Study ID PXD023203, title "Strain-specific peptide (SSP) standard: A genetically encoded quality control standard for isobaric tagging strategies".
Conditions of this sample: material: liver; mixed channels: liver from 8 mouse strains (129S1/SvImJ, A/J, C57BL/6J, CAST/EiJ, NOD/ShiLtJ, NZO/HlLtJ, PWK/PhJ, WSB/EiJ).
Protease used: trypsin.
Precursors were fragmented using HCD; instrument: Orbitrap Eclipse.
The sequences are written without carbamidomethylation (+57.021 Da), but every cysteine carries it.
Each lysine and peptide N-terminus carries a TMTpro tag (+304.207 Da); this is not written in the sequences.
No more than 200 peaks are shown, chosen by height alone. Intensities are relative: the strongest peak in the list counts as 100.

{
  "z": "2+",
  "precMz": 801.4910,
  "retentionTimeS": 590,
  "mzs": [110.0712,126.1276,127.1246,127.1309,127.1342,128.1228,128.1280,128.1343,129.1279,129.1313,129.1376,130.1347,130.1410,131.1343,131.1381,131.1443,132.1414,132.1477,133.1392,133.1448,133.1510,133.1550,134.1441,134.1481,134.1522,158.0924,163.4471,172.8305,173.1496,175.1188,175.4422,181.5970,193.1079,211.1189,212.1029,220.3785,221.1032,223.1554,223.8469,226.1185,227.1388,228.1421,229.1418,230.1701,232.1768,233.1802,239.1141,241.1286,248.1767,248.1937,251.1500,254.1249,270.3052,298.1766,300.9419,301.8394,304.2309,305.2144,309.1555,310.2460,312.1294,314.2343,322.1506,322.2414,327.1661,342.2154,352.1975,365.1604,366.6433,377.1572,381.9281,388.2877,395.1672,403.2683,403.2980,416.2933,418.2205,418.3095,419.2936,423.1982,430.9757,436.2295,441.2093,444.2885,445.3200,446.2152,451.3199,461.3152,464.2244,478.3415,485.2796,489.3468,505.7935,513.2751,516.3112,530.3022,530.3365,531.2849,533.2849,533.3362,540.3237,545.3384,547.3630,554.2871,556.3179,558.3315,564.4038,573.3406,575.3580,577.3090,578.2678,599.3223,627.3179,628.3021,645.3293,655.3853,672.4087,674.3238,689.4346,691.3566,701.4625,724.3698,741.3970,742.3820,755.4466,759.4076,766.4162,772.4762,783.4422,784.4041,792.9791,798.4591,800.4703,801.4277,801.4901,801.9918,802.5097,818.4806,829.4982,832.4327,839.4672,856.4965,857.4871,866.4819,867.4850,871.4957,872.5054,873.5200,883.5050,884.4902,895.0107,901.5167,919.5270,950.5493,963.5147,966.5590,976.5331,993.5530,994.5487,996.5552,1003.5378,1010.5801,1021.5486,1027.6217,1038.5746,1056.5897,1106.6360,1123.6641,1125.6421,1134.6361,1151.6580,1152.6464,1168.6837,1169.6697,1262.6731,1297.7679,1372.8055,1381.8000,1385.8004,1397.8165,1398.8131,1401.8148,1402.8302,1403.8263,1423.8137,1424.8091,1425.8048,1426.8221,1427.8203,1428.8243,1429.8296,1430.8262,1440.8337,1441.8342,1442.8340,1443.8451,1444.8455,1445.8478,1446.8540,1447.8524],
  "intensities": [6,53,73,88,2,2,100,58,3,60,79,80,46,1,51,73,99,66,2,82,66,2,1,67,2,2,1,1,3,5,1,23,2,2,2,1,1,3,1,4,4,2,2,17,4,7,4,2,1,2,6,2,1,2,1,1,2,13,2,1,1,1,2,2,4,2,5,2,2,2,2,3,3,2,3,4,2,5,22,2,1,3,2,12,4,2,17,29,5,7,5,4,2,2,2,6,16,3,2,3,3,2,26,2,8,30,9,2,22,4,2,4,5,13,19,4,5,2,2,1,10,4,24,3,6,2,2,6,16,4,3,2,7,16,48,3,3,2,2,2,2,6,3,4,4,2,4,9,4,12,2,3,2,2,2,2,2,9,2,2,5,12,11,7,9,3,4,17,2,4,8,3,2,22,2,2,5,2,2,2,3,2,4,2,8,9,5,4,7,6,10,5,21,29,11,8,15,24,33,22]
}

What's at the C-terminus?
K, lysine.

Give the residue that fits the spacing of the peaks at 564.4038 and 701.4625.
The residue matching the gap of 137.0587 is histidine (H), residue mass 137.0589.

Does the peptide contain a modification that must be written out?
No reportable modification.

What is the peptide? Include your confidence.
1. RNPQTHLK - 0.99

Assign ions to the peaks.
m/z 110.07: immonium H
m/z 126.13: reporter ion
m/z 127.12: reporter ion
m/z 127.13: reporter ion
m/z 127.13: reporter ion
m/z 128.12: reporter ion
m/z 128.13: reporter ion
m/z 128.13: reporter ion
m/z 129.13: reporter ion
m/z 129.13: reporter ion
m/z 129.14: reporter ion
m/z 130.13: reporter ion
m/z 130.14: reporter ion
m/z 131.13: reporter ion
m/z 131.14: reporter ion
m/z 131.14: reporter ion
m/z 132.14: reporter ion
m/z 132.15: reporter ion
m/z 133.14: reporter ion
m/z 133.14: reporter ion
m/z 133.15: reporter ion
m/z 133.16: reporter ion
m/z 134.14: reporter ion
m/z 134.15: reporter ion
m/z 134.15: reporter ion
m/z 305.21: whole tag
m/z 309.16: internal-PQT-H2O
m/z 327.17: internal-PQT
m/z 352.20: internal-THL
m/z 441.21: internal-NPQT
m/z 451.32: y1
m/z 461.32: b1
m/z 464.22: internal-PQTH
m/z 547.36: a2
m/z 558.33: b2-NH3
m/z 564.40: y2
m/z 575.36: b2
m/z 577.31: internal-PQTHL
m/z 655.39: b3-NH3
m/z 672.41: b3
m/z 701.46: y3
m/z 783.44: b4-NH3
m/z 792.98: parent-NH3++
m/z 801.49: parent++
m/z 801.99: parent++ M+1
m/z 873.52: a5
m/z 883.51: b5-H2O
m/z 884.49: b5-NH3
m/z 901.52: b5
m/z 1010.58: a6
m/z 1021.55: b6-NH3
m/z 1027.62: y6
m/z 1038.57: b6
m/z 1123.66: a7
m/z 1134.64: b7-NH3
m/z 1151.66: b7

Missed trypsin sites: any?
1, after R1.

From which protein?
Catalase (Cat, P24270), residues 170 to 177 (shared; other genes: 1).